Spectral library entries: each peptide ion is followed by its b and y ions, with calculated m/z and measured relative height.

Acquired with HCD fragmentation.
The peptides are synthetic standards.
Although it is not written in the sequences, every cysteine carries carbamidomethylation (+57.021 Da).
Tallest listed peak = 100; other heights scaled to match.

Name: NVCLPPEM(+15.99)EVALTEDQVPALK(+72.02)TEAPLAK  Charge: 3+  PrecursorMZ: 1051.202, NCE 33
147.113 10 y1
214.119 23 b2
218.150 13 y2
428.287 38 y4
499.324 16 y5
605.856 23 y11++
628.366 8 y6
729.414 23 y7
929.530 13 y8
1210.704 100 y11

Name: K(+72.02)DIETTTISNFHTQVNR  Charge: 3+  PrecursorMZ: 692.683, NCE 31
175.119 38 y1
289.162 16 y2
316.150 100 b2
330.166 2 b5++
377.701 4 y6++
388.230 6 y3
429.234 38 b3
451.236 4 y7++
508.257 8 y8++
516.289 12 y4
531.272 1 b9++
551.773 26 y9++
558.277 13 b4
608.315 18 y10++
617.337 25 y5
658.839 9 y11++
659.325 12 b5
709.363 21 y12++
754.395 28 y6
759.887 24 y13++
760.372 20 b6
824.408 18 y14++
861.420 6 b7
880.950 13 y15++
901.464 13 y7
938.463 12 y16++
951.466 5 b16++
974.504 1 b8
1015.507 5 y8
1102.539 5 y9

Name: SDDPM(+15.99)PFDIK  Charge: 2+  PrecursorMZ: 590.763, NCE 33
147.113 40 y1
203.066 43 b2
260.197 68 y2
318.093 22 b3
375.224 11 y3
383.694 2 y6++
415.146 10 b4
432.220 36 y7++
489.734 4 y8++
522.292 7 y4
562.181 5 b5
619.345 100 y5
766.380 13 y6
863.433 37 y7
978.460 6 y8

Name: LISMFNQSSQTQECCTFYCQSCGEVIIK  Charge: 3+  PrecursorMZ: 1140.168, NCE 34
147.113 69 y1
187.144 11 y3++
227.175 15 b2
260.197 27 y2
314.207 10 b3
373.281 19 y3
706.359 100 b6
834.418 15 b7
905.476 27 y8
921.450 91 b8
1033.535 77 y9